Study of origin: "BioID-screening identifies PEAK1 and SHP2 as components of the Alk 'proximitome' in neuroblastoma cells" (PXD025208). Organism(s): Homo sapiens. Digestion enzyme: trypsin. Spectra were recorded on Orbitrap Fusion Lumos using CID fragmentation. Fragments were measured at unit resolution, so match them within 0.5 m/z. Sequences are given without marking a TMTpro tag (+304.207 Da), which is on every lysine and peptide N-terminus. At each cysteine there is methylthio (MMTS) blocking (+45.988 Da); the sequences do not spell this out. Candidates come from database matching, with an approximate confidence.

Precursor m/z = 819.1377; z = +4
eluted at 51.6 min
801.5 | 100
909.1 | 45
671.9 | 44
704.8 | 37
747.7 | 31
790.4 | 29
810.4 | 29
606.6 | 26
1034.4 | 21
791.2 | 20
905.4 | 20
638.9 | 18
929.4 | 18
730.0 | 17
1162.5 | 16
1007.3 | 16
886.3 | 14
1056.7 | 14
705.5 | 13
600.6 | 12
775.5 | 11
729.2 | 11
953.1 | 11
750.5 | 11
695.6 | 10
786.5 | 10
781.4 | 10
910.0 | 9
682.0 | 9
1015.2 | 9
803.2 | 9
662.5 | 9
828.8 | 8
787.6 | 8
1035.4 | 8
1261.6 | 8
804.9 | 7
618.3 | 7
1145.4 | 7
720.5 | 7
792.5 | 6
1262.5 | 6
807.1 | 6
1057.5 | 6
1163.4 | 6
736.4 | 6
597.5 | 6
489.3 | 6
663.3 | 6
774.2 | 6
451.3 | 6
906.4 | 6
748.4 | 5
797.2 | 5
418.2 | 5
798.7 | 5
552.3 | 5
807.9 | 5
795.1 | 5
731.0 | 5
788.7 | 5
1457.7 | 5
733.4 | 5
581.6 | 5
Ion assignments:
ion	m/z
y4	418.2
y5	489.3
b13+++	606.6
y6	618.3
b14+++	638.9
b15+++ or y13-H2O++	671.9
b9++	682.0
b16+++	704.8
y14-H2O++	720.5
y14++	729.2
y7	733.4
b17+++	747.7
b10++	750.5
y8	790.4
b19+++	828.8
b21+++	886.3
y9	905.4
y9 M+1	906.4
b13++	909.1
b22+++	929.4
b23+++	953.1
b15++	1007.3
b25+++	1015.2
y10	1034.4
y10 M+1	1035.4
b16++	1056.7
y11-NH3	1145.4
y11	1162.5
y11 M+1	1163.4
y12	1261.6
y12 M+1	1262.5
y14	1457.7
Call: FPDREENAVHSTEPVVQEN[+0.9840]GDEAGEGR [0.90]
Calculated monoisotopic mass: 3272.5142 Da
Cleavages seen: 14 of 26
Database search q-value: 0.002
Taxon: Homo sapiens
Stretches of unproven order: F1-V9, S11-E13, G24-E25, G26-R27